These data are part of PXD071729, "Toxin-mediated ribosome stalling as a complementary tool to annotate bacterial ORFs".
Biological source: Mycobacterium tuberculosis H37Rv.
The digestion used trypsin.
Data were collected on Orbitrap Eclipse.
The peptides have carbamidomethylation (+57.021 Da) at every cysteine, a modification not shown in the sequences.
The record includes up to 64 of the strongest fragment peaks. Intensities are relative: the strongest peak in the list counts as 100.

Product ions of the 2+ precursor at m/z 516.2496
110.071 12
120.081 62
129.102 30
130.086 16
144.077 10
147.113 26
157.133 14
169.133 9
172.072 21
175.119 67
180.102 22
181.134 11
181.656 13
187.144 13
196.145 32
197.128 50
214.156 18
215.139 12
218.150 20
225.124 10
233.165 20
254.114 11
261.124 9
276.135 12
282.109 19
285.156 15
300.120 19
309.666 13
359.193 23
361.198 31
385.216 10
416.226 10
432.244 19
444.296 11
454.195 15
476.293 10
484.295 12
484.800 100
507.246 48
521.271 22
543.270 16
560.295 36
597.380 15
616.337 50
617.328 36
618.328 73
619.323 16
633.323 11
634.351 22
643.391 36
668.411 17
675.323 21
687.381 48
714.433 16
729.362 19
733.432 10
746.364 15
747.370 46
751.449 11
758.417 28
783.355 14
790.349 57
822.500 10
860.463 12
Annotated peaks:
ion	m/z
y1 +R	175.119
y2 +W	361.198
y4 +QA	560.295
y5 +D	675.323
y6 +D	790.349
y4-NH3	543.270
b2-NH3	225.124
b4-H2O	454.195
a2	214.156
parent-H2O^2	507.246
Assignment: QLDDQAWR
Confidence: near certain, 99%
Molecular formula: C44H66N14O15
Calculated monoisotopic mass: 1030.4832 Da
Mass error: +1.4 ppm
Protein match: Sensor-like histidine kinase SenX3 (senX3, P9WGK5)
Protein positions: 89-96
Taxon: Mycobacterium tuberculosis
Measured neutral mass: 1030.485 Da